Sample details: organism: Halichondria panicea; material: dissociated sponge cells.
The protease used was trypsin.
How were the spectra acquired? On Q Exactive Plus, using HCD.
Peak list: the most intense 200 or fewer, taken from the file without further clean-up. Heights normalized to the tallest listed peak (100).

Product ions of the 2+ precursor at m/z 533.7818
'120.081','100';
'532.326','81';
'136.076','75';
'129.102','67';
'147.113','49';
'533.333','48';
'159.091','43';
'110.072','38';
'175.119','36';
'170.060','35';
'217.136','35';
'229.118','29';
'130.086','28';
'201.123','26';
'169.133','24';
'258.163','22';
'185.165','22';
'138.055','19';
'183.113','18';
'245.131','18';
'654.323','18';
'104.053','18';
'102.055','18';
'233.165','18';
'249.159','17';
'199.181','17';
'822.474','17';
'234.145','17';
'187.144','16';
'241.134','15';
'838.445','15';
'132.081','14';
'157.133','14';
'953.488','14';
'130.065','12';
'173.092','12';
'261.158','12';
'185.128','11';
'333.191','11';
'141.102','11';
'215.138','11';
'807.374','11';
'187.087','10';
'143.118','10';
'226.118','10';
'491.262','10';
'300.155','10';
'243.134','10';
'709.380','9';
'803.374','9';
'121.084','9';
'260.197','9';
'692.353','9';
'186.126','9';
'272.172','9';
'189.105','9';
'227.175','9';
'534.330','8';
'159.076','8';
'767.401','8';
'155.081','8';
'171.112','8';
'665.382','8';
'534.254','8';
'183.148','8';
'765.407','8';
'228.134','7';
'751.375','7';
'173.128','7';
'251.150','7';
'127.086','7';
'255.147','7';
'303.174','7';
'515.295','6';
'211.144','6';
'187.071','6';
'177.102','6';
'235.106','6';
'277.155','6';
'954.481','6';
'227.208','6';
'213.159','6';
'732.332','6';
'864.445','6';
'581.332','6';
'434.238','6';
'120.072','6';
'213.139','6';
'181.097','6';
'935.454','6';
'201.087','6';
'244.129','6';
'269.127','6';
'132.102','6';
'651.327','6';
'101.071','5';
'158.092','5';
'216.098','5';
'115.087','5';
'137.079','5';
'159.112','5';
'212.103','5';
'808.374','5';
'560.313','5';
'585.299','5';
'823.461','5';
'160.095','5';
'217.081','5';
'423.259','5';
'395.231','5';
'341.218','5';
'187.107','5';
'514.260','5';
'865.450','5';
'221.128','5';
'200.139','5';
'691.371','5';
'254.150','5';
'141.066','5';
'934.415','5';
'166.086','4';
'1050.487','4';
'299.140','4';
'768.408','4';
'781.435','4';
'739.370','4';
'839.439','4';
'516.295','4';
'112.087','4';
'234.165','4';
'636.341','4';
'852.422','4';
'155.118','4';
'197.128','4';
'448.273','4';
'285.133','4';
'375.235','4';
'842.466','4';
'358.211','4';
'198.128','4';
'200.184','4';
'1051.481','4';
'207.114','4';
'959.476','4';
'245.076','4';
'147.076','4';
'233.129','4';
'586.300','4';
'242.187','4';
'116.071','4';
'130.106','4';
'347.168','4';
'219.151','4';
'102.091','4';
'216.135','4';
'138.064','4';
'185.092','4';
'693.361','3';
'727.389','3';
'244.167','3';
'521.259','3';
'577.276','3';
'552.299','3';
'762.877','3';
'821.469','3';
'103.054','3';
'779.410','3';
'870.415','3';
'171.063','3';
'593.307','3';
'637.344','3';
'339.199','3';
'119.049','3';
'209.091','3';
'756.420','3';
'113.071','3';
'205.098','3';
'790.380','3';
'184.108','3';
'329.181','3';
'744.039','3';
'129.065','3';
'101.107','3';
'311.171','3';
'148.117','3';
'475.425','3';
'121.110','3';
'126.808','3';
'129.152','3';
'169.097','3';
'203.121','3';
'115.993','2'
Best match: LDALYGTWK
Chance of being right: 99%
PTMs: none
Elemental formula: C51H75N11O14
Theoretical neutral mass: 1065.5495 Da
Precursor mass error: -0.4 ppm
Intensity explained: 22%
Backbone bonds with an ion: 7 of 8
Stretches of unproven order: L1-D2
Peak annotations: immonium K = 101.11, y1-18 = 129.10, y1-17 = 130.09, immonium Y = 136.08, immonium Y isotope = 137.08, y1 = 147.11, y1 isotope = 148.12, immonium W = 159.09, immonium W isotope = 160.10, a2 = 201.12, b2 = 229.12, b3 = 300.16, y2 = 333.19, b4-18 = 395.23, y3 = 434.24, y4 = 491.26, y5 = 654.32, y6 = 767.40, y6 isotope = 768.41, y7 = 838.45, y8-18 = 935.45